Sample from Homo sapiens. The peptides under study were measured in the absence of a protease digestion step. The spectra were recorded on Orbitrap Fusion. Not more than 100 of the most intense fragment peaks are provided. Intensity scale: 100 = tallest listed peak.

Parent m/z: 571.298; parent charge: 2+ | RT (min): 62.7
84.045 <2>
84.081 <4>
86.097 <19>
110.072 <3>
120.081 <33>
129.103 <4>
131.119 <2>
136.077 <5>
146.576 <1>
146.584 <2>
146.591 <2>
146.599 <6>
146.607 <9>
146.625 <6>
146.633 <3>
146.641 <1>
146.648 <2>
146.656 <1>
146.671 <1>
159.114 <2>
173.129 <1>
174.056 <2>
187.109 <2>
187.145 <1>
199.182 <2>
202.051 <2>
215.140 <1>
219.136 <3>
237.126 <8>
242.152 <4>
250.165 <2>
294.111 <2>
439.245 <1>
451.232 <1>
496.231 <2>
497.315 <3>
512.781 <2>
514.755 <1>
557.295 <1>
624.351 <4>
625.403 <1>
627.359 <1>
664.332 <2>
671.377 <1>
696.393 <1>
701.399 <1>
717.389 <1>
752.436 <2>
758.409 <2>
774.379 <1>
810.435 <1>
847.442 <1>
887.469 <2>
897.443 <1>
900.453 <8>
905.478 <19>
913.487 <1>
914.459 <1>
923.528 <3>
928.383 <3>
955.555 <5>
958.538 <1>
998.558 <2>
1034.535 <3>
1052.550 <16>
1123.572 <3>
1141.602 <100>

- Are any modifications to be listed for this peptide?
  None to report.

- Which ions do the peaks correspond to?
  y(2)	237.126
y(8)	900.453
y(9)^2	514.755
b(2)	242.152
b(6)	671.377
b(7)	758.409
b(8)	905.478
b(9)	1052.550
b(8)-H2O	887.469
b(9)-H2O	1034.535
precursor	1141.602
Imm-Q-NH3	84.045
Imm-K-NH3	84.081
Imm-L/I	86.097
Imm-F	120.081

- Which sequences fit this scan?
  IQDKSVSFFA
Estimated confidence: very strong
Not ruled out: none

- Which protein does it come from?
  Elongator complex protein 6 (ELP6, Q0PNE2), residues 249 to 258.

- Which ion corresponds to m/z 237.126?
  m/z 237.126, ion y(2), the last 2 residues (FA), charge 1+.